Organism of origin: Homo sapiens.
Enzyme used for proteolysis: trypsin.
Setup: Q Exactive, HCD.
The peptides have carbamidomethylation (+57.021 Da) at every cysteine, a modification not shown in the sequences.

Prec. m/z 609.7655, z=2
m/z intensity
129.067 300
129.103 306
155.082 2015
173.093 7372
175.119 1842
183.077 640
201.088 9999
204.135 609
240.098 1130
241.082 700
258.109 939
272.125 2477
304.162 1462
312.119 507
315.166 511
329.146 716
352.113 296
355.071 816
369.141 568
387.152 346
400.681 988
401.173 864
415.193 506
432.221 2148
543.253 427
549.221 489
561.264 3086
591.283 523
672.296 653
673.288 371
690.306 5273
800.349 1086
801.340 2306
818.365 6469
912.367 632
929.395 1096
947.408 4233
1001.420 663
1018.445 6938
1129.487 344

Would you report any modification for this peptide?
Affirmative: deamidation on Q2.

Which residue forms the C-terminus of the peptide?
Arginine, i.e. R.

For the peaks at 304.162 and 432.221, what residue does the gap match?
With a residue mass of 128.059, glutamine (Q) matches the gap of 128.059.

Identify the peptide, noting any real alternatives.
AQ(deam)AEQEEQER (secure, 98%)

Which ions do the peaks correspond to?
201.09: b2, 173.09: a2, 1018.45: y8, 818.37: y6, 690.31: y5, 947.41: y7, 561.26: y4, 272.13: b3, 801.34: y6-NH3, 432.22: y3, 175.12: y1, 304.16: y2, 240.10: internal EQ-H2O, 929.40: y7-H2O, 800.35: y6-H2O, 400.68: y6-H2O++, 258.11: internal EQ, 329.15: internal AEQ, 1001.42: y8-NH3, 672.30: y5-H2O, 183.08: b2-H2O, 369.14: internal EQE-H2O, 415.19: y3-NH3, 543.25: y4-H2O, 387.15: internal EQE, 1129.49: y9-H2O

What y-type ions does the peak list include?
y1, y2, y3, y4, y5, y6, y7 and y8.

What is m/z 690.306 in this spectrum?
Assignment for m/z 690.306: y5, i.e. the last 5 residues (EEQER), charge 1+.

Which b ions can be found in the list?
b2 and b3.